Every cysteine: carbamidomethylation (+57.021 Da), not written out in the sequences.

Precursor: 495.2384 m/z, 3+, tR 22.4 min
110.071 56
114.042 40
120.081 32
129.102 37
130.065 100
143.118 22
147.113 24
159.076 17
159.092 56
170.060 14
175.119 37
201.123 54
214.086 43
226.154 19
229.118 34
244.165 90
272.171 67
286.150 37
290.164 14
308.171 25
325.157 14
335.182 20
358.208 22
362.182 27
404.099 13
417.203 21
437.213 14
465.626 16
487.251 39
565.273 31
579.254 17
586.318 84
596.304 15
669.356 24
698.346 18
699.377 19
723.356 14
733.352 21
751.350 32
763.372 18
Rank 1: GLHEAGWM(+15.99)VENPK, high
Modified residues: oxidation on M8; Mass error: +0.6 ppm; Matched intensity: 55%; Bond coverage: 9 of 12; Order taken from the database: G1-H3, A5-G6
Ions assigned: 110.07 = H immonium, 129.10 = y1-18, 143.12 = a2, 147.11 = y1, 159.09 = W immonium, 201.12 = int(VE-28), 226.15 = y2-18, 229.12 = int(VE), 244.17 = y2, 290.16 = b3-18, 308.17 = b3, 358.21 = y3, 437.21 = b4, 487.25 = y4, 565.27 = b6, 586.32 = y5, 669.36 = y6-64, 723.36 = a7, 733.35 = y6, 751.35 = b7

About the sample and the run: The digesting enzyme was trypsin. How were the spectra acquired? On Q Exactive, using HCD.